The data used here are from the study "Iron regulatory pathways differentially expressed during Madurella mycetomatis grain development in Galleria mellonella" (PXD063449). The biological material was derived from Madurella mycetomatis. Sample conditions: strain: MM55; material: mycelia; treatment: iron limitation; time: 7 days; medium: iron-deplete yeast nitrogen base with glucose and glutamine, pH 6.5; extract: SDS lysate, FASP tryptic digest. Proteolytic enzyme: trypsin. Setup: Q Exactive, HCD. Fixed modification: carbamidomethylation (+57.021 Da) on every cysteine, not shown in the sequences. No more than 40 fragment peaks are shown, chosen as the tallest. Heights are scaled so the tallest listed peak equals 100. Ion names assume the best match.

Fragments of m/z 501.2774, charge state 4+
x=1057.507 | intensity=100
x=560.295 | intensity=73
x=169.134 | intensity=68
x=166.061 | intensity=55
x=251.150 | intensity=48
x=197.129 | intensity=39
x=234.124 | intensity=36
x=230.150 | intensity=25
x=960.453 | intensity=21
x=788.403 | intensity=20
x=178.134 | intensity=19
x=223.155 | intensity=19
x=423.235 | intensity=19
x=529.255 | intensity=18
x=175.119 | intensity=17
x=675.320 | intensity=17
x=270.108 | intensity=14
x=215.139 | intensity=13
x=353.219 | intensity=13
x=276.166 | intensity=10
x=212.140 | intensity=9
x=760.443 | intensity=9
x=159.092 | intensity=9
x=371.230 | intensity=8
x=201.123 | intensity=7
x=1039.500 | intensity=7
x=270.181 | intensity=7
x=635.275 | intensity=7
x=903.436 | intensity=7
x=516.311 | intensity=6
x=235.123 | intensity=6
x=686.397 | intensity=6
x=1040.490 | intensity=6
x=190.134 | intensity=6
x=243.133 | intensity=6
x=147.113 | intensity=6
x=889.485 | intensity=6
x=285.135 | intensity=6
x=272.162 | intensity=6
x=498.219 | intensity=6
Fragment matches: 169.13 -> int. PV-CO, 175.12 -> y1, 197.13 -> int. PV, 212.14 -> int. TK-H2O, 215.14 -> int. LT, 223.16 -> a2, 230.15 -> int. TK, 251.15 -> b2, 270.11 -> int. PGD, 270.18 -> int. VGL, 272.16 -> int. GLT, 276.17 -> y2, 285.14 -> int. HF, 353.22 -> int. PVVG, 371.23 -> int. VGLT, 423.24 -> y3, 498.22 -> int. PGDID, 529.26 -> y9++, 560.30 -> y4, 635.28 -> int. PGDIDH, 675.32 -> y5, 788.40 -> y6, 903.44 -> y7, 960.45 -> y8, 1039.50 -> y9-H2O, 1040.49 -> y9-NH3, 1057.51 -> y9
First choice: IHPVVGLTKPGDIDHFTR
Chance of being right: 99%
PTMs: none; Molecular formula: C91H144N26O25; Specificity: one end was not made by the enzyme; Order taken from the database: I1-H2, P3-K9